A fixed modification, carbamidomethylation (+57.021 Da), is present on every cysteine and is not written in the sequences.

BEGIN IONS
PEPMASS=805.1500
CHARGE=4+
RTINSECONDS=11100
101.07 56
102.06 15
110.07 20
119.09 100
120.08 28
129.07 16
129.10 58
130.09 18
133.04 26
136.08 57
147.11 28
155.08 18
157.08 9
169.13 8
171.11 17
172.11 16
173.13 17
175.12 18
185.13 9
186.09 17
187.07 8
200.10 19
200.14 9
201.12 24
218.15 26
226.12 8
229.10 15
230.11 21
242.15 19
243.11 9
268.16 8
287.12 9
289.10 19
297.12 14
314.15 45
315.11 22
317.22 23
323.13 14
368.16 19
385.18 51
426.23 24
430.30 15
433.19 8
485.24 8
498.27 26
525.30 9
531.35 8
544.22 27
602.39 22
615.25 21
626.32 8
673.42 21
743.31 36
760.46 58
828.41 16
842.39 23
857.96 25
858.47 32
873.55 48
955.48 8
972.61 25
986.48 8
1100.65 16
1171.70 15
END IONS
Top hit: ANQAIQMACQSLGEPGCTQAQVLSAATIVAK isolated at M+1
Conf.: 85%
Modifications: only the fixed ones; Formula: C133H226N40O46S3; Bonds covered: 19 of 30; Protein: Talin-1 (TLN1, Q9Y490); Organism: Homo sapiens; Precursor neutral mass: 3216.571 Da (M+1 peak); Residues the ladder does not order: A1-N2, M7-A8, C9-E14, P15-Q19
Peak assignments: 101.07 immonium Q | 102.06 immonium E | 129.10 y1-H2O | 130.09 y1-NH3 | 133.04 immonium C(cam) | 147.11 y1 | 186.09 b2 | 200.14 y2-H2O | 201.12 y2-NH3 | 218.15 y2 | 230.11 int. SAA | 297.12 b3-NH3 | 314.15 b3 | 315.11 int. PGC | 317.22 y3 | 368.16 b4-NH3 | 385.18 b4 | 430.30 y4 | 498.27 b5 | 531.35 y5 | 544.22 int. PGCTQ | 602.39 y6 | 615.25 int. PGCTQA | 626.32 b6 | 673.42 y7 | 760.46 y8 | 828.41 b8 | 857.96 y17++ | 858.47 y17++ isotope | 873.55 y9 | 972.61 y10 | 1100.65 y11 | 1171.70 y12

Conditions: Sample organism: Homo sapiens. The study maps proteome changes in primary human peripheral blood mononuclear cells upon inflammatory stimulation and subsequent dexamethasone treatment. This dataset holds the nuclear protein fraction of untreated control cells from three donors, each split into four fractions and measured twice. Recorded for this sample: material: peripheral blood mononuclear cells; treatment: untreated control; extract: nuclear proteins; method: Q Exactive LC-MS/MS. Peptides were produced with trypsin as the protease. These are HCD spectra.